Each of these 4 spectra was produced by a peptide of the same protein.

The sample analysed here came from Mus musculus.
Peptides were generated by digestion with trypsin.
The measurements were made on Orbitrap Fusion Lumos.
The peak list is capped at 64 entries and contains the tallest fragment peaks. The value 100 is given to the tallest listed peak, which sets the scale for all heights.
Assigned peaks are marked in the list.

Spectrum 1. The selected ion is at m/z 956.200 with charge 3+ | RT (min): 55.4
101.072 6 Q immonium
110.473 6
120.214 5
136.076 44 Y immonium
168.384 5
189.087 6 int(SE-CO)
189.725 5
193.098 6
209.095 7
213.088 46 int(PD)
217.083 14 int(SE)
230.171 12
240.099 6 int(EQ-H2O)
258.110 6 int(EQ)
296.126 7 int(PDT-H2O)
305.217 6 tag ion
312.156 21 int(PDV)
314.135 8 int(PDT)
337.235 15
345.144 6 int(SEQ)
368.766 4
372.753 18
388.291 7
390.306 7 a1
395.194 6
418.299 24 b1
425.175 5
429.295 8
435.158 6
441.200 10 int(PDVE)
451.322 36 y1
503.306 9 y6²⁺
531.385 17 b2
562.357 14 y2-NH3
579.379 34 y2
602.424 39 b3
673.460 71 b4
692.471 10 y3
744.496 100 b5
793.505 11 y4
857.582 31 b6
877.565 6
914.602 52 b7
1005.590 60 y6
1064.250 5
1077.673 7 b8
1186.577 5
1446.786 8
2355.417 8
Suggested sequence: [TMTpro]-LLAAALGYSEQPDVEPDTLQK[TMTpro]
Conf.: confident
Next best: none

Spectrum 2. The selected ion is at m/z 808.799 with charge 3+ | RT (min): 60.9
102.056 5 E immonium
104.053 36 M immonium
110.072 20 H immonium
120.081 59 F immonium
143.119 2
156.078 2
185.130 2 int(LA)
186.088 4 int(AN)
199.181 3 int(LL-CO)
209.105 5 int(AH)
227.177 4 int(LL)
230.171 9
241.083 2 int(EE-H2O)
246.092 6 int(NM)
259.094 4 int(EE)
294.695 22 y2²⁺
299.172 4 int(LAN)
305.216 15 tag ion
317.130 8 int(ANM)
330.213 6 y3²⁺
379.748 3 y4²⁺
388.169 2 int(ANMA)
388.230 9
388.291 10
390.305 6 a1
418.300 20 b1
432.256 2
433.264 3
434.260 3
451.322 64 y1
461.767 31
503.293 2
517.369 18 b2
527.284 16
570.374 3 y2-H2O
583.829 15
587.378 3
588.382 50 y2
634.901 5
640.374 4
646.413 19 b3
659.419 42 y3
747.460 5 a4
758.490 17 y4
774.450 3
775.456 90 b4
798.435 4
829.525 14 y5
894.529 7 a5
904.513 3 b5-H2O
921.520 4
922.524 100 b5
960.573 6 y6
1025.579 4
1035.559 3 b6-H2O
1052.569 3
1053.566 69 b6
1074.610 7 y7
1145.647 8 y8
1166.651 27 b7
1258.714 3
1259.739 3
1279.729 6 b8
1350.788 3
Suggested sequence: [TMTpro]-LVEEFMLLANMAVAHK[TMTpro]
Conf.: confident
Next best: none

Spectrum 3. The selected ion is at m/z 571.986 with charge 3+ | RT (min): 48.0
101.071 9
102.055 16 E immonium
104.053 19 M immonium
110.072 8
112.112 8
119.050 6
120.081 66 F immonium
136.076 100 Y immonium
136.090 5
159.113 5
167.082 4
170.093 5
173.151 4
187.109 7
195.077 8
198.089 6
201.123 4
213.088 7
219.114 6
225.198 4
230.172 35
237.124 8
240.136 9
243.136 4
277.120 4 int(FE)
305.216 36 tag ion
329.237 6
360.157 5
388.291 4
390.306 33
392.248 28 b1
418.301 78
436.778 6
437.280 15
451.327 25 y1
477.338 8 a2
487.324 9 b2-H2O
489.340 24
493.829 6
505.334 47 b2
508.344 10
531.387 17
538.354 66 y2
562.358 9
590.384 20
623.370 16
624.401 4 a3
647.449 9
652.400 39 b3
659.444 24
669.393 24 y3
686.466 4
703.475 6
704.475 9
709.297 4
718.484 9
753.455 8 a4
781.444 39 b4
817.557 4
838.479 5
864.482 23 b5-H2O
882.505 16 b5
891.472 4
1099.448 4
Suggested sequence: [TMTpro]-SIFETYMSK[TMTpro]
Conf.: confident
Next best: none

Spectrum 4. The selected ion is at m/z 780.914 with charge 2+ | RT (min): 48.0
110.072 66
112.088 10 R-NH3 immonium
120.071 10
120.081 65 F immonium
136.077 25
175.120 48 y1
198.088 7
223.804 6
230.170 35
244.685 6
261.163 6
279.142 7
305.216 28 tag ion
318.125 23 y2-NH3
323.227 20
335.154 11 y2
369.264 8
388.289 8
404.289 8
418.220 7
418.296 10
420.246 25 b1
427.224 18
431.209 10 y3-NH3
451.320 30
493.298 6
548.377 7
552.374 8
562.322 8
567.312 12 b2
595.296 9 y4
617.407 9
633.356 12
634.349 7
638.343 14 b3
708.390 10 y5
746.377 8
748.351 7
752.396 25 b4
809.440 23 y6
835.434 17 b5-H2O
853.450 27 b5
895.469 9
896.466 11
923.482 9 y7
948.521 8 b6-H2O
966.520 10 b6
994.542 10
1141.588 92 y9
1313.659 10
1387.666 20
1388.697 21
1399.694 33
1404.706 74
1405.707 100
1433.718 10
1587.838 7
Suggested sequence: [TMTpro]-DFANTLFIC[Carbamidomethyl]R
Conf.: confident
Next best: none

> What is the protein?
DIS3-like exonuclease 2 (Dis3l2, Q8CI75).

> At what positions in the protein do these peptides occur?
SIFETYMSK (48-56), DFANTLFICR (293-302), LVEEFMLLANMAVAHK (579-594), LLAAALGYSEQPDVEPDTLQK (712-732).

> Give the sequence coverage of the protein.
The coverage comes to 56 of 870 residues, or 6%.